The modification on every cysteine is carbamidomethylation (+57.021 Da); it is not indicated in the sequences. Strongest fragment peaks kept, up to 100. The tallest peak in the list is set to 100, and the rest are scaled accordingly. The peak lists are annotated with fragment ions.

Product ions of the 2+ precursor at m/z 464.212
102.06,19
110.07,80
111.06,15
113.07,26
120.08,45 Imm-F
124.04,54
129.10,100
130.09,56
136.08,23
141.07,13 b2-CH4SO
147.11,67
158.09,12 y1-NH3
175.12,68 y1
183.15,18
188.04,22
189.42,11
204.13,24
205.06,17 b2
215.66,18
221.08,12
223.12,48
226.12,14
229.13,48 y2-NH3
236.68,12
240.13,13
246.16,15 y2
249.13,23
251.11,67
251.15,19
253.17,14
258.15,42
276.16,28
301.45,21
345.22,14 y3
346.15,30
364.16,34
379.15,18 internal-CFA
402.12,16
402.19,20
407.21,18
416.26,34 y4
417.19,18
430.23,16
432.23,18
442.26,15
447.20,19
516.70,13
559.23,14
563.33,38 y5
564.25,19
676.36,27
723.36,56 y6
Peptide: GM[Oxidation]CFAVAR (0.99)
Modifications: oxidation on M2 | Chemical formula: C38H62N12O11S2 | Theoretical neutral mass: 926.4102 Da | Matched intensity: 25% | Backbone bonds with an ion: 6 of 7 | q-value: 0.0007 | Order taken from the database: G1-M2

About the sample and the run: Derived from Sus scrofa domesticus. The sample was digested using trypsin. Acquired on Q Exactive HF with HCD.